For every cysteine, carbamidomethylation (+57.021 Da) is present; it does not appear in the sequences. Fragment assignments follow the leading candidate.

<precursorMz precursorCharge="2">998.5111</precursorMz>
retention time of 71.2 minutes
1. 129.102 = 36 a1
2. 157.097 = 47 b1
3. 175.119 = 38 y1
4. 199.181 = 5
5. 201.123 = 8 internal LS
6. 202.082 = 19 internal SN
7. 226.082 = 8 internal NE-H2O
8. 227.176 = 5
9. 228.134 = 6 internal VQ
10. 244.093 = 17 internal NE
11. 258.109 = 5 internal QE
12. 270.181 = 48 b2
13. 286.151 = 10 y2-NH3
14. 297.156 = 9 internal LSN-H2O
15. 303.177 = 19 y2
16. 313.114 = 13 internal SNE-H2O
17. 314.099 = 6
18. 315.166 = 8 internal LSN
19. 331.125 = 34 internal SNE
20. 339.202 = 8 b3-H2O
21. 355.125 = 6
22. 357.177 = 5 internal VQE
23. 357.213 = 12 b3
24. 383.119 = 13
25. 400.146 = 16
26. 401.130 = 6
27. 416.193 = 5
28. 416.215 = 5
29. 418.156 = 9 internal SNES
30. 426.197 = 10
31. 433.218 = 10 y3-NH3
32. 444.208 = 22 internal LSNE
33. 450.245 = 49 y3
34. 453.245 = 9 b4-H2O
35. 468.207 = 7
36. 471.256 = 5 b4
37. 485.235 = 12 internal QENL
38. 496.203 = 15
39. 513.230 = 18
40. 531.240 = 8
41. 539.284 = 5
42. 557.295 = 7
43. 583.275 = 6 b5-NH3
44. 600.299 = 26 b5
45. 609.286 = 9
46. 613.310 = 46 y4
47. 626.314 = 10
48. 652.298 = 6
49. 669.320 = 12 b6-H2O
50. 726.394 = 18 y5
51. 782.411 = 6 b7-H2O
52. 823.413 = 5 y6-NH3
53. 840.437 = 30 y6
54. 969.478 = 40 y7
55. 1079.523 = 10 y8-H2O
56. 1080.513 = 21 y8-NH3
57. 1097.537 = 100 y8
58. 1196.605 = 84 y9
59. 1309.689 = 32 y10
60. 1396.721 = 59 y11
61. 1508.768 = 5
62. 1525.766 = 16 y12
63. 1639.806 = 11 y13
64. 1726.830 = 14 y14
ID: (+43.01)-ILSNESLVQENLYFQR (99%)
Formula: C88H138N24O29
Calculated mass: 1995.0062 Da
Explained intensity: 86%
From protein: Protein-arginine deiminase type-2 (PADI2, Q9Y2J8)
Organism: Homo sapiens
Neutral mass: 1995.008 Da
Residues the ladder does not order: none

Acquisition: Sample from Homo sapiens. Experimental condition: clinical group: histologically normal; time: adult; material: monocytes; extract: basic reversed-phase peptide fractionation; method: basic reversed-phase fractionation, LTQ Orbitrap Elite; fraction: 23. The protein sample was treated with trypsin for digestion. These are HCD spectra.